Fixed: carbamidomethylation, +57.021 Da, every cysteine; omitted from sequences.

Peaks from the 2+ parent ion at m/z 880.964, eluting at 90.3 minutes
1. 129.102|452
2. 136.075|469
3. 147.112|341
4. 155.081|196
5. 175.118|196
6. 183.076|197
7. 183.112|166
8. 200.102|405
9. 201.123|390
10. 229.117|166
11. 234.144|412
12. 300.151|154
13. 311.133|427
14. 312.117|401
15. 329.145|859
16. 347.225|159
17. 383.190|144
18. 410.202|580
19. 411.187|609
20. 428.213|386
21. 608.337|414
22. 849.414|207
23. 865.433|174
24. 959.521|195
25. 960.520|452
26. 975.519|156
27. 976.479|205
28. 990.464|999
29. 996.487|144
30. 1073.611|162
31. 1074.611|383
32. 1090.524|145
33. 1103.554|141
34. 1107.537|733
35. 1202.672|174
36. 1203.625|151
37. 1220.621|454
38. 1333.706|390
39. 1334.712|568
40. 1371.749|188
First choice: QAEVLLNQQENFLSK - 0.99
Modified residues: none
Calculated mass: 1759.9105 Da
Bond coverage: 10 of 14
Measured neutral mass: 1759.913 Da
Stretches of unproven order: Q1-A2, N7-Q8, Q9-E10, N11-F12
Peak assignments:
| m/z | ion |
|---|---|
| 147.11 | y1 |
| 234.14 | y2 |
| 347.23 | y3 |
| 608.34 | y5 |
| 865.43 | y7 |
| 1107.54 | y9 |
| 1220.62 | y10 |
| 1333.71 | y11 |
| 200.10 | b2 |
| 329.15 | b3 |
| 428.21 | b4 |
| 129.10 | y1-H2O |
| 183.08 | b2-NH3 |
| 311.13 | b3-H2O |
| 312.12 | b3-NH3 |
| 410.20 | b4-H2O |
| 411.19 | b4-NH3 |
| 183.11 | internal-LS-H2O |
| 201.12 | internal-LS |
| 229.12 | internal-EV |
| 1334.71 | y11 isotope |

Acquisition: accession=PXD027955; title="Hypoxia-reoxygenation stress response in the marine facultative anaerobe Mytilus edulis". organism=Mytilus edulis. The sample: material: digestive gland mitochondria; extract: phosphoprotein enrichment; treatment: hypoxia-reoxygenation (10 min anoxia, 15 min reoxygenation). Digestion of the proteins employed trypsin. MS used: Q Exactive.